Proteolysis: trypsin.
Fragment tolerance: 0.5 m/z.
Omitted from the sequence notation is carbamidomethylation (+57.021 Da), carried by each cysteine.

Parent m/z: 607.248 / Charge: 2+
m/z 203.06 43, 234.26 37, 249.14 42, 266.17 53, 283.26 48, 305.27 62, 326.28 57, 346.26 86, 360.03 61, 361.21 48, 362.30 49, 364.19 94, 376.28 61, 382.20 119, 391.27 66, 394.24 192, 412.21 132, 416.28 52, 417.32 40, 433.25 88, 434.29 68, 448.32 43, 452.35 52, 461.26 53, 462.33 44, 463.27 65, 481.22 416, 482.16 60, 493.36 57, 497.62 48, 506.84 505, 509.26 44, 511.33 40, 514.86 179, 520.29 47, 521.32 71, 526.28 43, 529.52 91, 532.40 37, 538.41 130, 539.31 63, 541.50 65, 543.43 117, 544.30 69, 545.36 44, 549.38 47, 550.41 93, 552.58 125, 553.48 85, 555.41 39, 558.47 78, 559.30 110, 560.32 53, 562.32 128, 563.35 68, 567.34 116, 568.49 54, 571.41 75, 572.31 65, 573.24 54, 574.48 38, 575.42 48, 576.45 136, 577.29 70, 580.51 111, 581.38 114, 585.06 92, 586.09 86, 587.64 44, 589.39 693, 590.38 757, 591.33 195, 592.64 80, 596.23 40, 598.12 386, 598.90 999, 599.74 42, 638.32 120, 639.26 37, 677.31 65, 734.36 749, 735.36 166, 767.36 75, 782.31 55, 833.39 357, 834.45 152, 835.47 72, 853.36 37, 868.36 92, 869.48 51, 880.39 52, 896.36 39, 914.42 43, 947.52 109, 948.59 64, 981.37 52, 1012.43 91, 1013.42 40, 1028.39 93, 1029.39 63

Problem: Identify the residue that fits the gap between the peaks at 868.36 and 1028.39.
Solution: The gap amounts to 160.03; the matching residue is cysteine (C) with carbamidomethylation at residue mass 160.03.

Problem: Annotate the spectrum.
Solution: y3 (452.35), y4 (567.34), y5 (638.32), y6 (767.36), y7 (868.36), y8 (1028.39), y8(2+) (514.86), b3 (346.26), b5 (576.45), y4-H2O (549.38), b5-NH3 (559.30), parent-H2O(2+) (598.12), b5-NH3+i (560.32), y4+i (568.49), y5+i (639.26), y7+i (869.48), y8+i (1029.39)

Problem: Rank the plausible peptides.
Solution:
1. GQCTEADYNR (0.99)